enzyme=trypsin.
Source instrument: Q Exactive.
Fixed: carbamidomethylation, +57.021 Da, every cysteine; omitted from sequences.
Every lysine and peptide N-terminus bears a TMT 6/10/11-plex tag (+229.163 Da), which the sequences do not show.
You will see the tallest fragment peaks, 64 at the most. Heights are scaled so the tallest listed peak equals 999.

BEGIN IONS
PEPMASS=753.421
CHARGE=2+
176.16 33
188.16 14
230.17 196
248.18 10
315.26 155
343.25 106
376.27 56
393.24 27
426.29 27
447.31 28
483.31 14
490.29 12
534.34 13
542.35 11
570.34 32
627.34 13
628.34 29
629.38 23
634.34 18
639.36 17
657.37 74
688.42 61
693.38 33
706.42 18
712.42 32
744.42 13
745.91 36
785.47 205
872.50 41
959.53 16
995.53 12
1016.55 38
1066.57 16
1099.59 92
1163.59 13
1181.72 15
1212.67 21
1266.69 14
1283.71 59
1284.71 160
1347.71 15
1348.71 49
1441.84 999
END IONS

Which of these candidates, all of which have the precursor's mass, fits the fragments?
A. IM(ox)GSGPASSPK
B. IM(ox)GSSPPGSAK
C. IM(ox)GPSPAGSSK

B fits best. For the b and y ions, the match counts are 8 for A, 13 for B and 6 for C.

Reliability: 0.99
Fragment matches: 230.17 (cleaved tag), 315.26 (a1), 343.25 (b1), 376.27 (y1), 393.24 (y6++), 426.29 (b2-CH4SO), 447.31 (y2), 483.31 (b3-CH4SO), 490.29 (b2), 534.34 (y3), 570.34 (b4-CH4SO), 634.34 (b4), 657.37 (b5-CH4SO), 688.42 (y5), 744.42 (prec-H2O++), 785.47 (y6), 872.50 (y7), 959.53 (y8), 995.53 (b9-CH4SO), 1016.55 (y9), 1066.57 (b10-CH4SO), 1099.59 (y10-CH4SO), 1163.59 (y10)